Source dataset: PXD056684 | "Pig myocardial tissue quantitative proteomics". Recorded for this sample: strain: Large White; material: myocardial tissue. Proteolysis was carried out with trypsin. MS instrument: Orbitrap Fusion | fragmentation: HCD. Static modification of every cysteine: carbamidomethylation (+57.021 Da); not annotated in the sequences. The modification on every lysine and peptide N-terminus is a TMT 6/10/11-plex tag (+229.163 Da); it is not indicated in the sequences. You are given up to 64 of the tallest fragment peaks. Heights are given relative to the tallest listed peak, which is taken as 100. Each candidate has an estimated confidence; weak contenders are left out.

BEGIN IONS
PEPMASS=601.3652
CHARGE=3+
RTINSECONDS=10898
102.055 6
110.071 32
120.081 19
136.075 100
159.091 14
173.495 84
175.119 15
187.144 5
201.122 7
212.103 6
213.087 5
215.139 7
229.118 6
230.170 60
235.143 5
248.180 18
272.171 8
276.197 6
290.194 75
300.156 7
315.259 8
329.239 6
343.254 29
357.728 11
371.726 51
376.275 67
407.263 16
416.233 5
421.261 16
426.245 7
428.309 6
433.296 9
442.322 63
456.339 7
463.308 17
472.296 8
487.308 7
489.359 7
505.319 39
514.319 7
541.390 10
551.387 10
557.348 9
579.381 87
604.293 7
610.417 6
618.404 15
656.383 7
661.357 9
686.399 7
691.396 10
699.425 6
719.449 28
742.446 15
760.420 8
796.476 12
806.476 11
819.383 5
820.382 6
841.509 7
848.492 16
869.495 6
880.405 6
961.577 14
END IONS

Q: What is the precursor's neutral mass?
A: Neutral mass: 1801.074 Da; formula: (m/z − 1.00728) × 3.

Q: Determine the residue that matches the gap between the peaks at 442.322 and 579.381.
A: The two peaks differ by 137.059; this matches histidine (H), residue mass 137.059.

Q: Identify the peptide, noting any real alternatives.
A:
1. IVHYVIETLEK (confidence 0.99)

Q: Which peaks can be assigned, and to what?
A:
m/z 376.275: y1+
m/z 505.319: y2+
m/z 618.404: y3+
m/z 719.449: y4+
m/z 848.492: y5+
m/z 961.577: y6+
m/z 343.254: b1+
m/z 442.322: b2+
m/z 579.381: b3+
m/z 290.194: b3++
m/z 742.446: b4+
m/z 371.726: b4++
m/z 841.509: b5+
m/z 421.261: b5++
m/z 487.308: y2-H2O+
m/z 416.233: y5-NH3++
m/z 315.259: a1+
m/z 551.387: a3+
m/z 187.144: int. TL-CO
m/z 215.139: int. TL
m/z 102.055: immonium E
m/z 110.071: immonium H
m/z 136.075: immonium Y
m/z 230.170: whole tag

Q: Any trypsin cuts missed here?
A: No.

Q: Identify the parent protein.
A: Titin (A0A480SN35), residues 21181 to 21191; the same sequence is also encoded elsewhere (other genes: 18).